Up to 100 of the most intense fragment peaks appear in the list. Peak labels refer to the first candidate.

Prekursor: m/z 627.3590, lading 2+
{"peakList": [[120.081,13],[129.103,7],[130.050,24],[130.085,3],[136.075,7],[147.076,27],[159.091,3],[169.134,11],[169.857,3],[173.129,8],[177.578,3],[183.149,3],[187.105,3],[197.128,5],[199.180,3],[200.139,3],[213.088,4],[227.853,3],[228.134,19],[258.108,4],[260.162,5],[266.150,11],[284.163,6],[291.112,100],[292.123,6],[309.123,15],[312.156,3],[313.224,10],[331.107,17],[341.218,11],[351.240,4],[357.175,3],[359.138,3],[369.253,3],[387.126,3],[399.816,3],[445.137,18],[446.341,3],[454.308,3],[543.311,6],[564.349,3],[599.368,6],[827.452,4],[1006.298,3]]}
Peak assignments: 147.076 is y1 +Q; 260.162 is y2 +I; 543.311 is y5 +PVS; 228.134 is b3 +GGL; 341.218 is b4 +L; 454.308 is b5 +I; 130.050 is y1-NH3; 200.139 is a3; 313.224 is a4; 266.150 is internal-PVS-H2O; 284.163 is internal-PVS
Best candidate: GGLLIEQPVSIQ (possible); GGLIIEQPVSIQ (possible)
Mass alone cannot separate the I and L versions.
Neutral mass: 1252.703 Da

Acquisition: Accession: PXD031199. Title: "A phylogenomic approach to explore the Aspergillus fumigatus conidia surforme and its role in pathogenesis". Sample details: material: conidial surface peptides (trypsin shaving); medium: potato dextrose agar. The digesting enzyme was trypsin. For these measurements the instrument was Q Exactive HF.